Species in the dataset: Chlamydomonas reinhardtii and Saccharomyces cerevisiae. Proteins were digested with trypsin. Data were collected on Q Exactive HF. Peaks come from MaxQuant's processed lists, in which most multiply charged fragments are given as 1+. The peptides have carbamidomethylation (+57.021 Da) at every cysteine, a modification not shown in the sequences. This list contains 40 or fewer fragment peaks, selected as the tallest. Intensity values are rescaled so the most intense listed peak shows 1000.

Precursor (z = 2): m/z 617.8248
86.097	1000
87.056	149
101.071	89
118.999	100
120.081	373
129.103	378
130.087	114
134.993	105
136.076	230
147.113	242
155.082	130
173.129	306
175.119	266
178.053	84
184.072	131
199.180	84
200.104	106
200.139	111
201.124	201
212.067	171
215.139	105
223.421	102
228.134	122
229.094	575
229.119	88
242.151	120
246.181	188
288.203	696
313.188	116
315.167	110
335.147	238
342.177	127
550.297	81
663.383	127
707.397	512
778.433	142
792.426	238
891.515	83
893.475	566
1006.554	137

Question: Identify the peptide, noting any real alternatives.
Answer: {"NNITEIFDIR": "99%"}

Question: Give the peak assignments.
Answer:
m/z 86.10: L/I immonium
m/z 87.06: a1
m/z 120.08: F immonium
m/z 175.12: y1
m/z 200.14: internal NI-CO
m/z 201.12: internal DI-CO
m/z 212.07: b2-NH3
m/z 215.14: internal IT
m/z 228.13: internal NI
m/z 229.09: b2
m/z 229.12: internal DI
m/z 288.20: y2
m/z 342.18: b3
m/z 550.30: y4
m/z 663.38: y5
m/z 792.43: y6
m/z 893.48: y7
m/z 1006.55: y8

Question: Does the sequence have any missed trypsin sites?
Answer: It has none.

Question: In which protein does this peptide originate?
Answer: Chromatin structure-remodeling complex subunit RSC4 (RSC4, Q02206, Saccharomyces cerevisiae), residues 585 to 594.

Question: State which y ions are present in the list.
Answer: y1, y2, y4, y5, y6, y7 and y8.